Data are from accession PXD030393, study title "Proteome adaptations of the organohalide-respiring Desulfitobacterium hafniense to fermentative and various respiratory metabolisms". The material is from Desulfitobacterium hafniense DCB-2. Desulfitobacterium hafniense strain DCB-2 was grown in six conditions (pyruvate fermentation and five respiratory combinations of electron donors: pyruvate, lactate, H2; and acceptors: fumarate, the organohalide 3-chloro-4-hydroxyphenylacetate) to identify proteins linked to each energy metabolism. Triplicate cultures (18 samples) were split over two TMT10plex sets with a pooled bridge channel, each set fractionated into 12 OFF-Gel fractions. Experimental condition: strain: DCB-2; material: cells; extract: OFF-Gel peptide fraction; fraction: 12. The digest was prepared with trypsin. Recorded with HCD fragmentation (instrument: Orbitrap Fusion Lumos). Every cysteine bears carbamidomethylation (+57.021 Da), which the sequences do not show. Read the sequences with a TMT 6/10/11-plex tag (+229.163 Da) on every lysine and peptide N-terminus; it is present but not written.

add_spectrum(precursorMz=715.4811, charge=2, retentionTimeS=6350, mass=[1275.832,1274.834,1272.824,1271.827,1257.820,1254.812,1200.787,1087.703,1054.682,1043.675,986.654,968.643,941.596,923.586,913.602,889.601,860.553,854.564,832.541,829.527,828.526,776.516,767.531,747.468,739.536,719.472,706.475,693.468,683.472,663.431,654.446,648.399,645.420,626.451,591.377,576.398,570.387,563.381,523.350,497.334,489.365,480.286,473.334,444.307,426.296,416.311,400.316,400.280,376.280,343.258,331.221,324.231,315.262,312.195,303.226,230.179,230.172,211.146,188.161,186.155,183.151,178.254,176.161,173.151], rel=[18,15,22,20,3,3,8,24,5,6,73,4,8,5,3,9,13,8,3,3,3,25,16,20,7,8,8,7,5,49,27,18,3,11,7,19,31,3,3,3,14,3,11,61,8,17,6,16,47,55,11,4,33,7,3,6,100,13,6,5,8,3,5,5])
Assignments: 376.280 [y(1) +K]; 489.365 [y(2) +L]; 576.398 [y(3) +S]; 663.431 [y(4) +S]; 776.516 [y(5) +I]; 889.601 [y(6) +L]; 986.654 [y(7) +P]; 1087.703 [y(8) +T]; 343.258 [b(1) +L]; 444.307 [b(2) +T]; 654.446 [b(4) +PL]; 767.531 [b(5) +I]; 854.564 [b(6) +S]; 941.596 [b(7) +S]; 1054.682 [b(8) +L]; 645.420 [y(4)-H2O]; 968.643 [y(7)-H2O]; 426.296 [b(2)-H2O]; 523.350 [b(3)-H2O]; 923.586 [b(7)-H2O]; 315.262 [a(1)]; 416.311 [a(2)]; 626.451 [a(4)]; 739.536 [a(5)]; 913.602 [a(7)]; 706.475 [precursor-H2O(2+)]; 183.151 [int PL-CO]; 211.146 [int PL]; 312.195 [int TPL]; 324.231 [int PLI]; 230.172 [intact tag]
Assignment: LTPLISSLK
Match confidence: 0.99
Mods: only the fixed ones
Monoisotopic mass: 1428.9321 Da
Precursor error: +10.8 ppm
Bonds covered: 8 of 8
Source protein: HTH OST-type domain-containing protein (Dhaf_2652, B8FW66)
Measured neutral mass: 1428.948 Da
Order not fixed by the main ion series: none